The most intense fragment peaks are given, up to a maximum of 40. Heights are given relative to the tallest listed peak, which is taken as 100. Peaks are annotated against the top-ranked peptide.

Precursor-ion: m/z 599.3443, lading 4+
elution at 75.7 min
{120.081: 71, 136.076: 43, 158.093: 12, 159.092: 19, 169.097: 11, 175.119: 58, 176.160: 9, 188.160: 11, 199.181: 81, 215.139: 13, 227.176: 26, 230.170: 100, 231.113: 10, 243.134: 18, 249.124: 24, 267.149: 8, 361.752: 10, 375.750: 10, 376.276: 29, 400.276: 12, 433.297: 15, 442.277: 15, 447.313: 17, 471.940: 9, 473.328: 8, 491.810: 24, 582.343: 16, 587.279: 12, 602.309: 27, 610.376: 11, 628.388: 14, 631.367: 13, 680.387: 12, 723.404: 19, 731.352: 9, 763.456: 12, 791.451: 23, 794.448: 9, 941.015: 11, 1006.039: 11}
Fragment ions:
ion	m/z
y1	175.119
y4	442.277
y5	602.309
y6	731.352
y11 3+	582.343
y12 3+	631.367
y13 3+	680.387
y14 3+	723.404
b2	227.176
y1-NH3	158.093
a2	199.181
internal PA	169.097
internal LE-CO	215.139
internal LE	243.134
immonium F	120.081
tag ion	230.170
Ranked matches:
1. ILEFFGLK[+229.1629]K[+229.1629]EEC[+57.0215]PAVR: 99%
PTMs: a TMT 6/10/11-plex tag on K8, a TMT 6/10/11-plex tag on K9 and carbamidomethylation on C12; Formula: C105[13C]8H182N24[15N]2O28S; Mass error: -2.7 ppm; Matched intensity: 58%; From protein: Protein disulfide-isomerase (P4hb, P09103); Location: 303-318; Organism: Mus musculus; Observed mass: 2393.348 Da

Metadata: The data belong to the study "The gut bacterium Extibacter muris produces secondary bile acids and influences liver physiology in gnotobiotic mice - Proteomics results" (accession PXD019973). Sampled organism(s): Mus musculus. Sample conditions: material: liver. Protein digestion was performed with trypsin. The experiment used Q Exactive HF as its mass spectrometer.